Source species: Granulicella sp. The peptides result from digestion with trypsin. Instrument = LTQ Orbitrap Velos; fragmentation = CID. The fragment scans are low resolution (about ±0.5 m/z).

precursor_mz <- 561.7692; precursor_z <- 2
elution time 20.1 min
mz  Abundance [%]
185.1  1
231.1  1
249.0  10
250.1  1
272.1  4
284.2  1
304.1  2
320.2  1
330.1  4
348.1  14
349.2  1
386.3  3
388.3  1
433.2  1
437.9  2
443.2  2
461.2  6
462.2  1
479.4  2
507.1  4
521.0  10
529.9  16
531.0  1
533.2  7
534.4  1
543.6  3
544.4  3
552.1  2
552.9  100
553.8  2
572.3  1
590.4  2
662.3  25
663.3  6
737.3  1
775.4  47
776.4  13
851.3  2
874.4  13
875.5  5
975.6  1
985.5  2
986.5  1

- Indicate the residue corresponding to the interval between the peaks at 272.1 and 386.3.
  A gap of 114.2 fits asparagine (N), residue mass 114.0.

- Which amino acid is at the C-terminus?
  The residue is arginine (R).

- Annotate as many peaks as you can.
  y2 +PR at 272.1 | y3 +N at 386.3 | y4 +M[Oxidation] at 533.2 | y5 +E at 662.3 | y6 +I at 775.4 | y7 +V at 874.4 | y7^2+ at 437.9 | b2 +M[Oxidation]T at 249.0 | b3 +V at 348.1 | b4 +I at 461.2 | b6 +EM[Oxidation] at 737.3 | b7 +N at 851.3 | b3-H2O at 330.1 | b4-H2O at 443.2 | parent-H2O^2+ at 552.9 | b4 M+1 at 462.2 | y4 M+1 at 534.4 | y5 M+1 at 663.3 | y6 M+1 at 776.4 | y7 M+1 at 875.5

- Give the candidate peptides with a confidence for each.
  M[Oxidation]TVIEM[Oxidation]NPR (99%)

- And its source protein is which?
  Carbamoyl phosphate synthase large chain (carB, A0A7W7ZDL1, Granulicella aggregans), residues 305 to 313 (not unique: other genes encoding it, 1).

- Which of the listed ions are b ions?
  b2, b3, b4, b6 and b7.

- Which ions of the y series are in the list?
  y2, y3, y4, y5, y6 and y7.